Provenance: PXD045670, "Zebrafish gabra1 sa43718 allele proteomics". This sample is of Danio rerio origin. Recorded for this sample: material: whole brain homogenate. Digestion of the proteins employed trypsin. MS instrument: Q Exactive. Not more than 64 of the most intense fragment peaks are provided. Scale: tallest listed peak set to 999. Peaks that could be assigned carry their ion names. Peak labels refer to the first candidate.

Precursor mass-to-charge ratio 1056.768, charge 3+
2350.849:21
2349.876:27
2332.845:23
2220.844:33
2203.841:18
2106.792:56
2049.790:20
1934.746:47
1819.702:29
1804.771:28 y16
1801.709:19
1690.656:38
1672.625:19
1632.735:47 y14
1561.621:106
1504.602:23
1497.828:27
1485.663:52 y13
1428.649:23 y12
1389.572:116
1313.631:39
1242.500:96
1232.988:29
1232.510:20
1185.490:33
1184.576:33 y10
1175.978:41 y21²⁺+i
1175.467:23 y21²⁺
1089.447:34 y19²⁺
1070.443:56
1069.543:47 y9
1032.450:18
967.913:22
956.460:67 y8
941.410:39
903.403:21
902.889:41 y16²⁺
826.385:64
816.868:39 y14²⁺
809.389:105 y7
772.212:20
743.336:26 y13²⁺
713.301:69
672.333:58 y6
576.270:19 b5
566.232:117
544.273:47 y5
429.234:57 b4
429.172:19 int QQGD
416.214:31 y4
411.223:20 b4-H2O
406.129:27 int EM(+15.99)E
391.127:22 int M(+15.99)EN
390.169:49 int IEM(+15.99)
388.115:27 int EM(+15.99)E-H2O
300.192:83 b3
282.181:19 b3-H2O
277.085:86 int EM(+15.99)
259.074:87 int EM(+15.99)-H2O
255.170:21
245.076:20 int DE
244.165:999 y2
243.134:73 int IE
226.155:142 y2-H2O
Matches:
- SVIEM(+15.99)ENGDDEEGDFGDEDLFHQQGDPK (secure, 99%)
PTMs: oxidation on M5 | Calculated monoisotopic mass: 3167.2786 Da | Explained intensity: 66% | Bonds covered: 17 of 27 | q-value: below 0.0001 | Source protein: Lamin-B2 (lmnb2, B3DFN3) | Measured neutral mass: 3167.282 Da | Order taken from the database: S1-I3, E6-N7, G8-D9, D10-E12, G13-D14, D17-E18, G25-D26, P27-K28